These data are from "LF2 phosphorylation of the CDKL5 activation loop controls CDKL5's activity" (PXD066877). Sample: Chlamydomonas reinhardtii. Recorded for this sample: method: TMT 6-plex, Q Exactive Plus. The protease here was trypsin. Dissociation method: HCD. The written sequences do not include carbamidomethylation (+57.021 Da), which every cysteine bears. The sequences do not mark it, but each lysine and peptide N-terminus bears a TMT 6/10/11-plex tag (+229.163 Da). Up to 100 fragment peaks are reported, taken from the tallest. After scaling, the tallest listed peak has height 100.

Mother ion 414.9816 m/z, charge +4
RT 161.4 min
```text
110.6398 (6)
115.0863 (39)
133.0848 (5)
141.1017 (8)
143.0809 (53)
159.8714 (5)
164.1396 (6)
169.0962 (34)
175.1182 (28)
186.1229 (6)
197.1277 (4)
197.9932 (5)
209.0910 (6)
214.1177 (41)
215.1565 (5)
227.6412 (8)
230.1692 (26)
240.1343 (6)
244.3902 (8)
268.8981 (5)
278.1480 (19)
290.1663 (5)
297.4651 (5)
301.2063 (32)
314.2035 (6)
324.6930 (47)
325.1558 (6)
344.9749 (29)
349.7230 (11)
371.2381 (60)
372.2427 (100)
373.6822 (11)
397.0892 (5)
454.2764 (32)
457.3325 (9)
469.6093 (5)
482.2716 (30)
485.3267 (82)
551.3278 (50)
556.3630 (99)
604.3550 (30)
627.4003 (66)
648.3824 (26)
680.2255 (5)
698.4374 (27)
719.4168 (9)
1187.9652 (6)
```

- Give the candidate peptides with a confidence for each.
  1. AALAAAAAAPPT(ph)PVR	0.99

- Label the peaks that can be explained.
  [(115.0863, "AA-CO internal"), (141.1017, "AP-CO internal"), (143.0809, "AA internal"), (169.0962, "AP internal"), (175.1182, "y1"), (186.1229, "y3^2"), (197.1277, "PV internal"), (214.1177, "AAA internal"), (227.6412, "y4-H3PO4^2"), (230.1692, "whole tag"), (240.1343, "AAP internal"), (301.2063, "b1"), (324.6930, "y6-H3PO4^2"), (325.1558, "y5^2"), (371.2381, "y3"), (372.2427, "b2"), (373.6822, "y6^2"), (454.2764, "y4-H3PO4"), (457.3325, "a3"), (485.3267, "b3"), (551.3278, "y5-H3PO4"), (556.3630, "b4"), (627.4003, "b5"), (648.3824, "y6-H3PO4"), (698.4374, "b6"), (719.4168, "y7-H3PO4")]

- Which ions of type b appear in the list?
  b1, b2, b3, b4, b5 and b6.

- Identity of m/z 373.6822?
  m/z 373.6822 represents y6^2, namely the last 6 residues (PPTPVR), charge 2+.